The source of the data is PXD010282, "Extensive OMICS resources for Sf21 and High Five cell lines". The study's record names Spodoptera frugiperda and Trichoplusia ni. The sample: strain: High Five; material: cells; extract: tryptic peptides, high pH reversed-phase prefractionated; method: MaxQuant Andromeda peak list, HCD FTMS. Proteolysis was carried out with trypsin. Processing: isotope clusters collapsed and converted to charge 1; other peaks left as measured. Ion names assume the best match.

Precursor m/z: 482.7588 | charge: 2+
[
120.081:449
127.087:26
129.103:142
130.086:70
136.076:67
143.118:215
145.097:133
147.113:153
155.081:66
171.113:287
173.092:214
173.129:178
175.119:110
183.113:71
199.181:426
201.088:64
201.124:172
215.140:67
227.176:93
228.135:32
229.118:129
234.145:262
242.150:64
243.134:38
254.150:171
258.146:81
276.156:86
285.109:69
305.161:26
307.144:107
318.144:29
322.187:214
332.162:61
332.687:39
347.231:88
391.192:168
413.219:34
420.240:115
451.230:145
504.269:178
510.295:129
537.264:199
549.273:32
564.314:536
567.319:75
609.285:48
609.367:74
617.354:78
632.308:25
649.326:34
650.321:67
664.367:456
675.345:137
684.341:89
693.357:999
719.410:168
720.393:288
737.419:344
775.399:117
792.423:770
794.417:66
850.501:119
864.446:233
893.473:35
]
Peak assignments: {"175.12": "y1 +R", "322.19": "y2 +F", "451.23": "y3 +E", "564.31": "y4 +L", "693.36": "y5 +E", "792.42": "y6 +V", "893.47": "y7 +T", "173.09": "b2 +AT", "305.16": "y2-NH3", "675.35": "y5-H2O", "775.40": "y6-NH3", "155.08": "b2-H2O", "254.15": "b3-H2O", "145.10": "a2", "173.13": "internal TV-CO", "183.11": "internal TV-H2O", "201.12": "internal TV", "215.14": "internal EL-CO", "229.12": "internal VE", "243.13": "internal EL", "120.08": "immonium F"}
Assignment: ATVELEFR, 99%
Chemical formula: C43H69N11O14
Monoisotopic mass: 963.5025 Da
Explained intensity: 47%
Bond coverage: 7 of 7
From protein: ATP-binding cassette sub-family G member 1 (LOC113497699, A0A7E5VXX7)
Protein's organism: Trichoplusia ni
Precursor neutral mass: 963.503 Da
Residues the ladder does not order: none